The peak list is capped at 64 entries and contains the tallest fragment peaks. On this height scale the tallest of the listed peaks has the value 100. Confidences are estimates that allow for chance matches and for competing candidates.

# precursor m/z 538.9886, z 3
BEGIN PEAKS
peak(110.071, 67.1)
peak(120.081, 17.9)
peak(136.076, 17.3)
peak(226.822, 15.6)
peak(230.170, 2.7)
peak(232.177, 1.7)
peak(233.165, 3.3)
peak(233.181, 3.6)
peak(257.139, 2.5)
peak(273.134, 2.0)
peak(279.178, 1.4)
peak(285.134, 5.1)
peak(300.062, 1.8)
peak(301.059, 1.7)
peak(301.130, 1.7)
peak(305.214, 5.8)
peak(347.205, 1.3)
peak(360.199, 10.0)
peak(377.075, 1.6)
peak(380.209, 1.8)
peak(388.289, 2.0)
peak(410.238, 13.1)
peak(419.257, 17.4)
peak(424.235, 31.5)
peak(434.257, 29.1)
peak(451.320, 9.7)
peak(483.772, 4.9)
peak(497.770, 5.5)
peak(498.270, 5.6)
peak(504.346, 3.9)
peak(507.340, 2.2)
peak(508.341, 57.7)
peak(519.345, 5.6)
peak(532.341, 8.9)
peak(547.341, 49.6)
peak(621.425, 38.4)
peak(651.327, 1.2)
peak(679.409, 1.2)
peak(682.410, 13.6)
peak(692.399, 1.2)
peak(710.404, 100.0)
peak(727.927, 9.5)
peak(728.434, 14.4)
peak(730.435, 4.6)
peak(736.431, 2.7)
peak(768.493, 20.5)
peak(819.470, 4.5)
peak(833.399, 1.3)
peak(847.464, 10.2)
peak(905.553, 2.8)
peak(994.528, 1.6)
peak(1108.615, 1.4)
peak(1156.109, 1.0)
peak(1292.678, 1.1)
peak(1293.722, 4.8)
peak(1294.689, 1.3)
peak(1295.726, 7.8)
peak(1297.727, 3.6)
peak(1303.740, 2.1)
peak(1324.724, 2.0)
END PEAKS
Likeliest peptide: [+304.2071]-EIYHFIGK[+304.2071] (0.50); or [+304.2071]-ELYHFIGK[+304.2071] (0.50)
Measured neutral mass: 1613.944 Da
What each peak is (best match): 451.320 is y1, 508.341 is y2, 621.425 is y3, 768.493 is y4, 905.553 is y5, 434.257 is b1, 547.341 is b2, 710.404 is b3, 847.464 is b4, 424.235 is b4++, 994.528 is b5, 497.770 is b5++, 692.399 is b3-H2O, 519.345 is a2, 682.410 is a3, 819.470 is a4, 257.139 is int(HF-CO), 273.134 is int(YH-CO), 285.134 is int(HF), 301.130 is int(YH), 110.071 is imm(H), 120.081 is imm(F), 136.076 is imm(Y), 305.214 is whole tag, 498.270 is b5++ isotope

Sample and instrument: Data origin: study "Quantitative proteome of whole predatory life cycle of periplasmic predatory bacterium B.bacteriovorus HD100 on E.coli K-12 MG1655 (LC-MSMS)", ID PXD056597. Sample from Bdellovibrio bacteriovorus HD100. Conditions of this sample: strain: HD100 and K-12 MG1655; material: cell pellet; genotype: wild type; medium: Ca/HEPES buffer. Enzymatic digestion was performed using trypsin. Acquisition was done on Orbitrap Fusion Lumos.